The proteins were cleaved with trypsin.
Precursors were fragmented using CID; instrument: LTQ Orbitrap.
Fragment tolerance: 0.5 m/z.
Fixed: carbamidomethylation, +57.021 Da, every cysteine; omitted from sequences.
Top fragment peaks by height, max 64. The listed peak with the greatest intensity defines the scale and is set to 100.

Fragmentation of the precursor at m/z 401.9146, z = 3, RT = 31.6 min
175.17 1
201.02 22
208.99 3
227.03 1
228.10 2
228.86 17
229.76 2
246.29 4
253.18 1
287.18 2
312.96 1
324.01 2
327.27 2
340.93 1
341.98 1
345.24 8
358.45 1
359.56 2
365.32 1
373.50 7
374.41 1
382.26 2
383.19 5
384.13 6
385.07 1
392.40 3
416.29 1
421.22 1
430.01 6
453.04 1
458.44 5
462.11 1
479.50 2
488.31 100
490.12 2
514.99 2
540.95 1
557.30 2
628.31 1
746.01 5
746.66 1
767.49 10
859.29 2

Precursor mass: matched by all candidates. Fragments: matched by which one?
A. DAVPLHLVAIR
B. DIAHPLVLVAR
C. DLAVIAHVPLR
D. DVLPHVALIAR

Option B. Number of matched b and y ions: 8 for A, 17 for B, 7 for C and 5 for D.

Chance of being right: 0.99
Labelled peaks: 201.02 (a(2)), 246.29 (y(2)), 324.01 (b(6)++), 345.24 (y(3)), 384.13 (y(7)++), 458.44 (y(4)), 488.31 (y(9)++), 767.49 (y(7)), 859.29 (b(8))